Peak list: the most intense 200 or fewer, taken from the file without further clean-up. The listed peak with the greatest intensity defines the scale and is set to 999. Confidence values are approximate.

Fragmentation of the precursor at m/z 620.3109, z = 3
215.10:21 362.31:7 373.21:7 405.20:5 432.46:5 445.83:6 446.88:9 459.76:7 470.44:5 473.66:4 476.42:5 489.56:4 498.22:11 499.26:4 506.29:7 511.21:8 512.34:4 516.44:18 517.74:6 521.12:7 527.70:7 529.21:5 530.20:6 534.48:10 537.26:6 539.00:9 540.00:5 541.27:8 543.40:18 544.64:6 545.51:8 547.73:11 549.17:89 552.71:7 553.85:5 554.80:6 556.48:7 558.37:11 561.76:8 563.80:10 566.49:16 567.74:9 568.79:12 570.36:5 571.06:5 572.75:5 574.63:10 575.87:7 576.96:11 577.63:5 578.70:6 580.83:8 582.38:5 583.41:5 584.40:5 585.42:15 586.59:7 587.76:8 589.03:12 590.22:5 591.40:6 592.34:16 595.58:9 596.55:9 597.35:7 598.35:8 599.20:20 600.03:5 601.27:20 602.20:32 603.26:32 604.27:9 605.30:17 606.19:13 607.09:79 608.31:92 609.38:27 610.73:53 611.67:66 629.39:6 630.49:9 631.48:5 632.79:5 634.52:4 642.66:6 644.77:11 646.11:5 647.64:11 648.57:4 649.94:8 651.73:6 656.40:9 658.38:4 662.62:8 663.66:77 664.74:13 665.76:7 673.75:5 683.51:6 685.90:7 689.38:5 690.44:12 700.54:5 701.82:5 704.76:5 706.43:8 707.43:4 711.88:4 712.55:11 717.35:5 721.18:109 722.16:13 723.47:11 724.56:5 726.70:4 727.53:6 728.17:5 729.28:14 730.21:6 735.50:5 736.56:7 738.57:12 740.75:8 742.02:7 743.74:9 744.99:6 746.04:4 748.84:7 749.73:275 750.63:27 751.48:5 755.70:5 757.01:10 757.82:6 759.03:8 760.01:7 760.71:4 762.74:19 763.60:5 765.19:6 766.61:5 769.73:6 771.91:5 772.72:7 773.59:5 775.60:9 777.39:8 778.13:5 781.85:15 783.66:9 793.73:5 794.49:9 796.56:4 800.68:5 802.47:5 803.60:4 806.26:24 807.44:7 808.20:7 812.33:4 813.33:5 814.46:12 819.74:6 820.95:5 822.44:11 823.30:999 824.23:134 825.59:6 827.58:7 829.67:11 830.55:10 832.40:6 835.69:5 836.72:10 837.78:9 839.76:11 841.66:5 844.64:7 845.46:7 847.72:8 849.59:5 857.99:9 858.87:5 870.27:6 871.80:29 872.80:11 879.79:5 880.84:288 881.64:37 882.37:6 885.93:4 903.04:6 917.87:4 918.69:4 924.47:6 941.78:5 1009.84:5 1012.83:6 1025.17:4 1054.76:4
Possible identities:
  VDFGDISALASALEEHGK - 90%
Mods: none
Error: +0.0 ppm
Share of listed intensity explained: 51%
Backbone bonds with an ion: 7 of 17
Observed mass: 1857.911 Da
Residues whose order the peaks leave open: S7-L13, E14-K18
Assignments:
b2+ 215.10
y16+++ 549.17
y5+ 599.20
y5+ isotope 600.03
y12++ 607.09
y13++ 663.66
y14++ 721.18
y15++ 749.73
y16++ 823.30
y17++ 880.84

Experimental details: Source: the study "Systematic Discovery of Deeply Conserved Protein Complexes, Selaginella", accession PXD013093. In terms of species, the sample is from Selaginella moellendorffii. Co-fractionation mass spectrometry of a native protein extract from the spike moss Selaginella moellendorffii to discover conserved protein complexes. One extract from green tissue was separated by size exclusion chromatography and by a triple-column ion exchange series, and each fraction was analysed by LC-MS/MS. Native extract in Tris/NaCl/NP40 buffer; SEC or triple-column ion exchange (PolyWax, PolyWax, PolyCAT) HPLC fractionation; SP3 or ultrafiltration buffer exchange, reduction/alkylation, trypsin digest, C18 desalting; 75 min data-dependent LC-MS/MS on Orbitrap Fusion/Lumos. Sample details: run type: fraction series; material: green tissue; extract: native protein extract, size exclusion chromatography; fraction: SEC fraction 23. Proteins were cut into peptides with trypsin. The peptides were measured on Orbitrap Fusion Lumos. The fragment scans are low resolution (about ±0.5 m/z).